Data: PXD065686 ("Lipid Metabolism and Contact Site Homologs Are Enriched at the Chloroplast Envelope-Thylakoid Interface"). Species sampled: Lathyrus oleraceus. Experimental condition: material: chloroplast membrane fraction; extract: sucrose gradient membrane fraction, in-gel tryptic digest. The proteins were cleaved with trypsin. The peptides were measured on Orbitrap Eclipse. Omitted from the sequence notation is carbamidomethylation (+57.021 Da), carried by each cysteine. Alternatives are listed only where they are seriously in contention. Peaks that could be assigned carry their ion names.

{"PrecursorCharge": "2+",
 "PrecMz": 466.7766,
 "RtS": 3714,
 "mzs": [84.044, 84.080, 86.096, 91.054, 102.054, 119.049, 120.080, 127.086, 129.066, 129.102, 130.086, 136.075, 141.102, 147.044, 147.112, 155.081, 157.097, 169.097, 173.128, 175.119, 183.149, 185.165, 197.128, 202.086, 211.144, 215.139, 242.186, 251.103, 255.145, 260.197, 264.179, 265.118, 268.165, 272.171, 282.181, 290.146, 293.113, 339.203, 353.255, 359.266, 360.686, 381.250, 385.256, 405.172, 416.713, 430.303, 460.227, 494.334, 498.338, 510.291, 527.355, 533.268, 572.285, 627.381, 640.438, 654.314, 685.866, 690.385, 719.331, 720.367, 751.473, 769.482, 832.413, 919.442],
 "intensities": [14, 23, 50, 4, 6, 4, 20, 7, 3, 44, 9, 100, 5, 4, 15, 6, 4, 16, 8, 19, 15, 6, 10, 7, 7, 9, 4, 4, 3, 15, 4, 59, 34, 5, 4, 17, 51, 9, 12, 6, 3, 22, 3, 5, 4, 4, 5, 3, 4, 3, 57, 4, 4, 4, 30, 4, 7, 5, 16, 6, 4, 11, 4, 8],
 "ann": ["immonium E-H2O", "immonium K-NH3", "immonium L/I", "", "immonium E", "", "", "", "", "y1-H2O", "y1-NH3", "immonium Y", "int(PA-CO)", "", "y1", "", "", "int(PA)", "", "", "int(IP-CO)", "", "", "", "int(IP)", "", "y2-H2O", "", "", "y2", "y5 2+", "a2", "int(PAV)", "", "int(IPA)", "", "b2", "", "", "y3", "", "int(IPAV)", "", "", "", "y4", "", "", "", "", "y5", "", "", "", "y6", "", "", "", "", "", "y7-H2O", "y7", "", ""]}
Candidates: {"YEIPAVIK": "very high"}
Modifications: none | Elemental formula: C45H73N9O12 | Cleavages seen: 7 of 7 | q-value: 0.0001 | Measured neutral mass: 931.539 Da
Further peaks fit a co-eluting peptide: VGPLKPLQISLGEKDDR (4+), giving 157.097 (b2), 175.119 (y1), 290.146 (y2), 405.172 (y3), 533.268 (y4), 719.331 (y6), 832.413 (y7), 919.442 (y8)